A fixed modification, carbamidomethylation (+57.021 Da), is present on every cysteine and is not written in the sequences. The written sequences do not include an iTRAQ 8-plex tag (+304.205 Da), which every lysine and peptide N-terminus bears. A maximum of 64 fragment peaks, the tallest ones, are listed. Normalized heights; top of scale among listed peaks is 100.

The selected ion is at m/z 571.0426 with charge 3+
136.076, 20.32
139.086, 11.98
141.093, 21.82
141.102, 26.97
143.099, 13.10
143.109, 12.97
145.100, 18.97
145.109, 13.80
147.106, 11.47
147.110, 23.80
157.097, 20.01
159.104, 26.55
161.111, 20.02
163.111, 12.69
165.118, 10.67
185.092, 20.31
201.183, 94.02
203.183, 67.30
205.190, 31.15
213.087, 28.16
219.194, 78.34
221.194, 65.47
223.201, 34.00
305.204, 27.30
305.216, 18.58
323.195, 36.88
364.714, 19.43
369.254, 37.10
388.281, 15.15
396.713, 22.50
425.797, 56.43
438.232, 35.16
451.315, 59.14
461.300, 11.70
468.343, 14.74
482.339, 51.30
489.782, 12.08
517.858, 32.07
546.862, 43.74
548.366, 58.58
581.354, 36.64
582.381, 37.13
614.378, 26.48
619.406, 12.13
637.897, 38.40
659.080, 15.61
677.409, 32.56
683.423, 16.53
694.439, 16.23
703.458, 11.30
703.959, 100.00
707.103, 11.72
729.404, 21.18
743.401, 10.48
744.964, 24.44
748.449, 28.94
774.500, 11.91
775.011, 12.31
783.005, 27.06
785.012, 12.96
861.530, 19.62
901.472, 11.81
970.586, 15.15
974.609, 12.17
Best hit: KLLEAPK, 99%
Elemental formula: C58[13C]21H139N18[15N]3O19
Theoretical neutral mass: 1710.1172 Da
Precursor error: -6.5 ppm
Matched intensity: 24%
Bond coverage: 6 of 6
Order taken from the database: none
Fragment assignments:
y1+ 451.315
y2+ 548.366
y3+ 619.406
y4+ 748.449
y5+ 861.530
y6+ 974.609
b1++ 369.254
b2++ 425.797
b3++ 482.339
b4++ 546.862
b5++ 582.381
cleaved tag 305.216

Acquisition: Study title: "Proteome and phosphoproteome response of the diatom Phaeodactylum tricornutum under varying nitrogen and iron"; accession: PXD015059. Sample from Phaeodactylum tricornutum. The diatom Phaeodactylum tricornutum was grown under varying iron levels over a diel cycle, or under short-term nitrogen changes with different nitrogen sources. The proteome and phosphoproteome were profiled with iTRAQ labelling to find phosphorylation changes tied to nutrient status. Sample conditions: material: cells; fraction: fraction 2. MS instrument: LTQ Orbitrap Velos.